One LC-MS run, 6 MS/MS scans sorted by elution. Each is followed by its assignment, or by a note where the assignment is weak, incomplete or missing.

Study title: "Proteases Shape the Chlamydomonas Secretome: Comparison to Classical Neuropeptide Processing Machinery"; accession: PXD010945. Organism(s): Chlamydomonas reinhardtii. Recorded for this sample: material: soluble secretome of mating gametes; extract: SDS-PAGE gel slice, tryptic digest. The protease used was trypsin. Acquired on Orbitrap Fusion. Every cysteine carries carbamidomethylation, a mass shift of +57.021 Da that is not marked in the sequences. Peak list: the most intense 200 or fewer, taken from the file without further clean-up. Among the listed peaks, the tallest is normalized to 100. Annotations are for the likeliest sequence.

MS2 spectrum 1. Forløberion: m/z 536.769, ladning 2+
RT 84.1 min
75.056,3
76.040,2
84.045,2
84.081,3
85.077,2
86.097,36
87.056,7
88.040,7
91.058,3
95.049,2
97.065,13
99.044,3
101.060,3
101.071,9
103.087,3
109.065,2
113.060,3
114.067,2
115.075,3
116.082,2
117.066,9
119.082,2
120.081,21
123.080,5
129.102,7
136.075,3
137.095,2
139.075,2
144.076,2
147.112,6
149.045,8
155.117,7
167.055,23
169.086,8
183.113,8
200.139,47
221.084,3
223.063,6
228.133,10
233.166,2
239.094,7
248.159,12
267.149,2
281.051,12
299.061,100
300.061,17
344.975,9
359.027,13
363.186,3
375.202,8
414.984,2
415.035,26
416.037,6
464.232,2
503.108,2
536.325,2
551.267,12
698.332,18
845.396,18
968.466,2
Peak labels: y1 +K 147.112, y2 +T 248.159, y3 +D 363.186, y4 +T 464.232, y5 +S 551.267, y6 +F 698.332, y7 +F 845.396, b2 +NL 228.133, b3 +F 375.202, y1-18 129.102, a1 87.056, a2 200.139, imm. K-17 84.081, imm. L/I 86.097, imm. D 88.040, imm. F 120.081
Peptide call: NLFFSTDTK (prob. 0.99)
Intensity explained: 39%

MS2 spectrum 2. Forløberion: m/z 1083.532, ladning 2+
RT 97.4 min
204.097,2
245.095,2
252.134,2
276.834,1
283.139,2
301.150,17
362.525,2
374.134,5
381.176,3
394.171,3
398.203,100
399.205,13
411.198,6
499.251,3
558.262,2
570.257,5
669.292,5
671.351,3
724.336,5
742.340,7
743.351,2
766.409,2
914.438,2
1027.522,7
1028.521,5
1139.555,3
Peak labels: y2 +GQ 204.097, y3 +P 301.150, y4 +P 398.203, y5 +T 499.251, y8 +PVA 766.409, y11 +PM(+15.99)E 1139.555, b8 914.438, b9 +L 1027.522, y3-18 283.139, y4-17 381.176, internal-PM(+15.99) 245.095, internal-PPG 252.134, internal-QPNA 411.198, internal-PNAQF 558.262, internal-PM(+15.99)EPV 570.257, internal-PNAQFL 671.351, y4 isotope 399.205, b9 isotope 1028.521
Peptide call: EVQPNAQFLPM(+15.99)EPVATPPGQ (prob. 0.90)
Intensity explained: 86%
Species: Chlamydomonas reinhardtii

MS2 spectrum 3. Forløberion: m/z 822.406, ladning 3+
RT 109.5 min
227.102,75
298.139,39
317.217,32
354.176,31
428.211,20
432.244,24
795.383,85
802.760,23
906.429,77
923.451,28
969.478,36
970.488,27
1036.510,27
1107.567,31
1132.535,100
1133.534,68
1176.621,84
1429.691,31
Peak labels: y3 +GLK 317.217, y4 +D 432.244, y7 +AYE 795.383, y8 +Q 923.451, y10 +AI 1107.567, b10 969.478, b11 +Y 1132.535, b14 +PEA 1429.691, y8-17 906.429, internal-PE 227.102, internal-PEA 298.139, b10 isotope 970.488, b11 isotope 1133.534
Peptide call: LGAAYHGLGEYPEAIQAYEDGLK (prob. 0.90)
Intensity explained: 78%
Species: Chlamydomonas reinhardtii

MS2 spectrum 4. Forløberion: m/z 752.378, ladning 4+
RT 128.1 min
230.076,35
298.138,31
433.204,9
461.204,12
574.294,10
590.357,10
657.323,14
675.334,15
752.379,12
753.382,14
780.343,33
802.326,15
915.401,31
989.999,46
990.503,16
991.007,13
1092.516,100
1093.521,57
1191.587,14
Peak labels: y6 780.343, y9 +PSK 1092.516, y10 +V 1191.587, y17^2+ 989.999, b2 +DN 230.076, b7 802.326, b8 +I 915.401, precursor^4+ 752.379, internal-PAE 298.138, internal-PAEY 461.204, internal-PAEYLT 675.334, y17^2+ isotope 990.503, y17^2+ 2nd isotope 991.007, y9 isotope 1093.521
Peptide call: DNIDTDQIIPAEYLTLVPSKPDEYEK (prob. 0.90)
Intensity explained: 88%

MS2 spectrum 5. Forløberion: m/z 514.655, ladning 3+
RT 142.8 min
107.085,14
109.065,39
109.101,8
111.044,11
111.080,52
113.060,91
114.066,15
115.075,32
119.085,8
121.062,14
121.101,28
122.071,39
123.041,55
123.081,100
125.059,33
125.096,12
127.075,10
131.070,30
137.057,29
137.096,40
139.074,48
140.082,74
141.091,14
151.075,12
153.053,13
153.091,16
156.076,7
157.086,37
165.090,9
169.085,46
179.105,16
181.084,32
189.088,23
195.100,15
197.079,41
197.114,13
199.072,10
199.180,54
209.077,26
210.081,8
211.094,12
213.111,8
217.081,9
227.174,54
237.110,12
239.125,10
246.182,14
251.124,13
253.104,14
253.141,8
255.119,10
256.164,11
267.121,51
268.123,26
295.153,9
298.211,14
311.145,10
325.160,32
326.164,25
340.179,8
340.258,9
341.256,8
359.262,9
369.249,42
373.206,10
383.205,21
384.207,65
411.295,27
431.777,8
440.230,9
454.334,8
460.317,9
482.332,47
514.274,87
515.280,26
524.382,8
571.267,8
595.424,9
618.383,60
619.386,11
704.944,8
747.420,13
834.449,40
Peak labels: y2 +VK 246.182, y3 +L 359.262, y4 +T 460.317, y6 +GT 618.383, y7 +E 747.420, y8 +S 834.449, b2 +IL 227.174, b3 +L 340.258, b5 +LA 524.382, b6 +A 595.424, y3-18 341.256, a2 199.180, y6 isotope 619.386
Peptide call: ILLLAALSEGTTLVK (prob. 0.90)
Intensity explained: 14%
Species: Chlamydomonas reinhardtii

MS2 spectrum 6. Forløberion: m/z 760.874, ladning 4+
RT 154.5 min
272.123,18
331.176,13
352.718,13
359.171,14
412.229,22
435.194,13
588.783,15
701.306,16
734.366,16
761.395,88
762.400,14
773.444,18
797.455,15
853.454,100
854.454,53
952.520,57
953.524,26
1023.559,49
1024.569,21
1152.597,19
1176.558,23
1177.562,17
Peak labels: y4 412.229, y9 853.454, y10 +V 952.520, y11 +A 1023.559, y12 +E 1152.597, b12 1176.558, b12^2+ 588.783, b4-18 359.171, internal-VGD 272.123, y9 isotope 854.454, y10 isotope 953.524, y11 isotope 1024.569, b12 isotope 1177.562
Peptide call: AASFVADKAEDAVEAVGDAAEAVGDAVVHGAK (prob. 0.60)